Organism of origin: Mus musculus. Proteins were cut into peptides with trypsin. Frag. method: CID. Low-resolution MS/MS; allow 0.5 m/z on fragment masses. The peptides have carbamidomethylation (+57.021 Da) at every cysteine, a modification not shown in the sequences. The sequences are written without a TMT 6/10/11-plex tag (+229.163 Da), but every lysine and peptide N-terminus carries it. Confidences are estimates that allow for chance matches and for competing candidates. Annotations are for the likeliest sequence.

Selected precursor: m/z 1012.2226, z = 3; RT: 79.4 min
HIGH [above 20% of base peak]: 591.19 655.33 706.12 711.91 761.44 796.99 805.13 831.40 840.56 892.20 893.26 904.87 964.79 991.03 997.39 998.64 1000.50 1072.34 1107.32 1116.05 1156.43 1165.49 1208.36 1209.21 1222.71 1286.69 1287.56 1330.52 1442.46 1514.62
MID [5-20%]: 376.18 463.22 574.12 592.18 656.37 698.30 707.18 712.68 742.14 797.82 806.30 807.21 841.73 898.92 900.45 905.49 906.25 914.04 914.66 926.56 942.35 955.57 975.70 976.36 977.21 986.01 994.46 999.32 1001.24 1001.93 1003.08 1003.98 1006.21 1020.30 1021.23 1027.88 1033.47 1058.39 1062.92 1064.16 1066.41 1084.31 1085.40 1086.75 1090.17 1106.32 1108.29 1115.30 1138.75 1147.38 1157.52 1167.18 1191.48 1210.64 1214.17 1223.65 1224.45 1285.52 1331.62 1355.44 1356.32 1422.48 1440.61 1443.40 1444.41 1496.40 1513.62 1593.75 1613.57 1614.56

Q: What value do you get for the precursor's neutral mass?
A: A neutral mass of 3033.646 Da follows from (m/z − 1.00728) × 3.

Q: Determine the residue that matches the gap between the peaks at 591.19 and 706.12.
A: Peak-to-peak difference 114.93; matches aspartate (D), residue mass 115.03.

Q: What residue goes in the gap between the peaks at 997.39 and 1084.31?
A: The step is 86.92; serine (S) has residue mass 87.03 and matches it.

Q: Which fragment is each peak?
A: 376.18 (y1), 463.22 (y2), 591.19 (y3), 706.12 (y4), 805.13 (y5), 892.20 (y6), 1020.30 (y7), 1107.32 (y8), 1208.36 (y9), 1355.44 (y10), 1442.46 (y11), 1513.62 (y12), 976.36 (y16++), 1147.38 (y20++), 742.14 (b4), 997.39 (b7), 1084.31 (b8), 655.33 (b10++), 1422.48 (b11), 711.91 (b11++), 761.44 (b12++), 796.99 (b13++), 840.56 (b14++), 914.04 (b15++), 964.79 (b16++), 1072.34 (b18++), 1116.05 (b19++), 1165.49 (b20++), 1222.71 (b21++), 1286.69 (b22++), 1330.52 (b23++), 574.12 (y3-NH3), 1066.41 (b8-H2O), 831.40 (b14-H2O++), 904.87 (b15-H2O++), 1062.92 (b18-H2O++), 1106.32 (b19-H2O++), 999.32 (b17-NH3++ or b17-H2O++), 1006.21 (precursor-H2O+++), 592.18 (y3 isotope), 707.18 (y4 isotope), 893.26 (y6 isotope), 1085.40 (b8 isotope), 1108.29 (y8 isotope), 1209.21 (y9 isotope), 1356.32 (y10 isotope), 1443.40 (y11 isotope), 1514.62 (y12 isotope)

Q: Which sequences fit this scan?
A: NRLEALASPQIVASFTSQSVDQSK
Certainty: secure, 99%
Other contenders: none found

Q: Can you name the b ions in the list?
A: b4, b7, b8, b10, b11, b12, b13, b14, b15, b16, b18, b19, b20, b21, b22 and b23.

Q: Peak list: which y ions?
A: y1, y2, y3, y4, y5, y6, y7, y8, y9, y10, y11, y12, y16 and y20.

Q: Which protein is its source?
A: Conserved oligomeric Golgi complex subunit 7 (Cog7, A0A0R4J0Q9), residues 182 to 205.

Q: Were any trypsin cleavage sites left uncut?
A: 1 skipped, after R2.